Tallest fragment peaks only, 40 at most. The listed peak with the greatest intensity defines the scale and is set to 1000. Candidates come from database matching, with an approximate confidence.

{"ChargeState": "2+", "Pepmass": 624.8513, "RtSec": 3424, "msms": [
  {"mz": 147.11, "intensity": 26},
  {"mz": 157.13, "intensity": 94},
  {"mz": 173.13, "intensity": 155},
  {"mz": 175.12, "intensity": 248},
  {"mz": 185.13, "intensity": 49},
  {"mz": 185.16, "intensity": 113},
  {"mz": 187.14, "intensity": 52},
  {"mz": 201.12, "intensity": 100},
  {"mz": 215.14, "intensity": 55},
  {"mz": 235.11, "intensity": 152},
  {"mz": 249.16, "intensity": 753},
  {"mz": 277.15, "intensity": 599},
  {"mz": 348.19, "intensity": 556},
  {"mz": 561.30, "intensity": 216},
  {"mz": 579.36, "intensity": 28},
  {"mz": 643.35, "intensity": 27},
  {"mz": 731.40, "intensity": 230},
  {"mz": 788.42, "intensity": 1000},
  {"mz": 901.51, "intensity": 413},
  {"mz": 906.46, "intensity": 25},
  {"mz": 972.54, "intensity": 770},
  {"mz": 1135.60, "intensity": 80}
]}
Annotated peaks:
- y1 +R, 175.12
- y5, 561.30
- y7 +GI, 731.40
- y8 +G, 788.42
- y9 +L, 901.51
- y10 +A, 972.54
- y11 +Y, 1135.60
- b2 +IY, 277.15
- b3 +A, 348.19
- a2, 249.16
- int(AL-28), 157.13
- int(IS-28), 173.13
- int(AL), 185.13
- int(IS), 201.12
- int(YA), 235.11
Putative IDs:
#1 IYALGGISEIGR [99%]
Mods: none; Theoretical neutral mass: 1247.6874 Da; Precursor mass error: +0.5 ppm; Explained intensity: 94%

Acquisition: Conditions of this sample: organism: Homo sapiens; material: dental calculus (archaeological); extract: SP3 protein extraction, trypsin digest. The peptides come from proteins digested with trypsin. For these measurements the instrument was Q Exactive.